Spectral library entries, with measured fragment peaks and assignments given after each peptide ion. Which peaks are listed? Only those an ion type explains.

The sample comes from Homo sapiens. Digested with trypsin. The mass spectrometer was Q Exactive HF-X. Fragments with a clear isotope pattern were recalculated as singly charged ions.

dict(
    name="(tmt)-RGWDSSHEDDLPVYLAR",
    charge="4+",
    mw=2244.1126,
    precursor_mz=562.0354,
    ions=[
    (102.055, 99, "immonium E"),
    (110.072, 440, "immonium H"),
    (136.076, 142, "immonium Y"),
    (158.093, 58, "y1-NH3"),
    (169.134, 210, "internal PV-CO"),
    (175.119, 251, "y1"),
    (197.129, 146, "internal PV"),
    (229.130, 69, "y2-NH3"),
    (230.171, 199, "cleaved tag"),
    (246.157, 32, "y2"),
    (249.161, 42, "internal YL-CO"),
    (263.138, 35, "internal VY"),
    (277.156, 36, "internal YL"),
    (342.214, 31, "y3-NH3"),
    (359.241, 75, "y3"),
    (360.193, 112, "internal PVY"),
    (473.277, 25, "internal LPVY"),
    (497.164, 40, "internal HEDD"),
    (522.305, 356, "y4"),
    (621.374, 213, "y5"),
    (718.427, 494, "y6"),
    (727.374, 37, "b4-NH3"),
    (744.401, 295, "b4"),
    (831.433, 52, "b5"),
    (831.512, 24, "y7"),
    (890.471, 160, "a6"),
    (900.456, 97, "b6-H2O"),
    (901.444, 27, "b6-NH3"),
    (918.466, 324, "b6"),
    (1027.530, 623, "a7"),
    (1037.512, 44, "b7-H2O"),
    (1055.525, 326, "b7"),
    (1156.573, 66, "a8"),
    (1184.568, 165, "b8"),
    (1299.595, 591, "b9"),
    (1396.612, 122, "b10-H2O"),
    (1414.623, 999, "b10"),
    (1527.706, 30, "b11")
]
)
How sure: high, 99%

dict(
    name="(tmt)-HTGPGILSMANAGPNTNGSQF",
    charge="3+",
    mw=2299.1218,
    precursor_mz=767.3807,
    ions=[
    (101.071, 138, "immonium Q"),
    (104.053, 97, "immonium M"),
    (110.072, 125, "immonium H"),
    (120.081, 328, "immonium F"),
    (166.087, 185, "y1"),
    (212.104, 156, "internal GPG"),
    (230.171, 659, "cleaved tag"),
    (269.125, 65, "internal GPN"),
    (276.135, 258, "y2-H2O"),
    (277.118, 282, "y2-NH3"),
    (294.142, 133, "y2"),
    (313.151, 100, "internal PNT"),
    (367.230, 210, "b1"),
    (468.278, 118, "b2"),
    (525.300, 226, "b3"),
    (679.375, 914, "b5"),
    (764.464, 999, "a6"),
    (792.459, 889, "b6"),
    (877.548, 68, "a7"),
    (905.543, 433, "b7"),
    (974.565, 863, "b8-H2O"),
    (992.575, 342, "b8"),
    (1105.606, 132, "b9-H2O"),
    (1123.616, 106, "b9"),
    (1194.655, 158, "b10"),
    (1379.737, 119, "b12")
]
)
How sure: high, 99%

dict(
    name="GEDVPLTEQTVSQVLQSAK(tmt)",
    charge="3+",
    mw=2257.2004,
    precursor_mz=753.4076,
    ions=[
    (101.071, 183, "immonium Q"),
    (102.055, 63, "immonium E"),
    (159.077, 232, "a2"),
    (169.098, 77, "internal VS-H2O"),
    (173.129, 59, "internal TV-CO"),
    (183.150, 189, "internal PL-CO"),
    (187.072, 603, "b2"),
    (187.108, 300, "internal VS"),
    (198.088, 59, "internal SQ-H2O"),
    (201.124, 96, "internal TV"),
    (211.145, 177, "internal PL"),
    (212.104, 98, "internal QT-H2O"),
    (216.099, 263, "internal SQ"),
    (230.114, 106, "internal QT"),
    (230.171, 703, "cleaved tag"),
    (231.098, 65, "internal TE"),
    (242.151, 84, "internal LQ"),
    (245.078, 67, "internal ED"),
    (284.089, 81, "b3-H2O"),
    (302.099, 999, "b3"),
    (315.167, 123, "internal VSQ"),
    (341.147, 75, "internal TEQ-H2O"),
    (359.157, 89, "internal TEQ"),
    (373.173, 216, "a4"),
    (376.277, 756, "y1"),
    (401.168, 79, "b4"),
    (441.236, 121, "internal PLTE"),
    (447.314, 537, "y2"),
    (534.346, 933, "y3"),
    (569.294, 149, "internal PLTEQ"),
    (644.394, 223, "y4-H2O"),
    (662.406, 530, "y4"),
    (670.343, 92, "internal PLTEQT"),
    (775.490, 367, "y5"),
    (874.560, 100, "y6"),
    (1089.651, 96, "y8"),
    (2258.219, 101, "p")
]
)
How sure: high, 98%

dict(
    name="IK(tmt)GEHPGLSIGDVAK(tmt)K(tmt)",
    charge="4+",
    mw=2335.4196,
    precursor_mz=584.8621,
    ions=[
    (102.055, 64, "immonium E"),
    (110.072, 485, "immonium H"),
    (230.171, 999, "cleaved tag"),
    (268.167, 77, "internal PGL"),
    (355.200, 73, "internal PGLS"),
    (376.277, 369, "y1"),
    (629.422, 56, "a4"),
    (657.415, 174, "b4"),
    (766.480, 722, "a5"),
    (794.475, 618, "b5"),
    (804.573, 114, "y3"),
    (903.642, 324, "y4"),
    (948.550, 80, "b7"),
    (1018.669, 66, "y5"),
    (1033.639, 78, "a8"),
    (1061.636, 68, "b8"),
    (1075.692, 526, "y6"),
    (1188.776, 219, "y7"),
    (1275.808, 465, "y8"),
    (1388.895, 117, "y9"),
    (1445.915, 296, "y10"),
    (1542.967, 215, "y11")
]
)
How sure: high, 99%